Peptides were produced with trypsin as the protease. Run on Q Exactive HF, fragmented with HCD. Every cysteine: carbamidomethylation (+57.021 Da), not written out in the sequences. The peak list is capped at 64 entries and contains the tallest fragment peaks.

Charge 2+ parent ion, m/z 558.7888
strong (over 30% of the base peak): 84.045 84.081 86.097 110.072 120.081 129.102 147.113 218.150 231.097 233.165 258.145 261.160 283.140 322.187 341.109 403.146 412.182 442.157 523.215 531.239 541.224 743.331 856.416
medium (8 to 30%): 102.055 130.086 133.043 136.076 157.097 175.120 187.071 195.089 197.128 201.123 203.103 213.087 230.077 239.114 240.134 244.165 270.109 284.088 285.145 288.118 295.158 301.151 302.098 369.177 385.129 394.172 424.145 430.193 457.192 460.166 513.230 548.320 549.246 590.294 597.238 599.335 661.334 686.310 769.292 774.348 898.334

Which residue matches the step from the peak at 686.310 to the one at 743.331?
The distance between the peaks is 57.021, which fits the residue mass of glycine (G), 57.021.

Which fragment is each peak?
84.081: imm(K-NH3), 86.097: imm(L/I), 110.072: imm(H), 120.081: imm(F), 129.102: y1-H2O, 130.086: y1-NH3, 147.113: y1, 201.123: y2-NH3, 218.150: y2, 233.165: a2, 261.160: b2, 302.098: int. DDA, 403.146: int. TDDA, 430.193: y4-H2O, 531.239: y5-H2O, 549.246: y5, 686.310: y6, 743.331: y7, 856.416: y8

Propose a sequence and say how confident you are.
1. LFLGHTDDAK: very strong, 99%

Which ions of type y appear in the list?
y1, y2, y5, y6, y7 and y8.

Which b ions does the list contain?
b2.

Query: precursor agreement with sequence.
Against the calculated m/z of 558.7878, the error is +1.7 ppm.

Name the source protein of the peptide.
Haptoglobin (A0A452S2W8, Ursus americanus), residues 144 to 153 (shared; other genes: 1).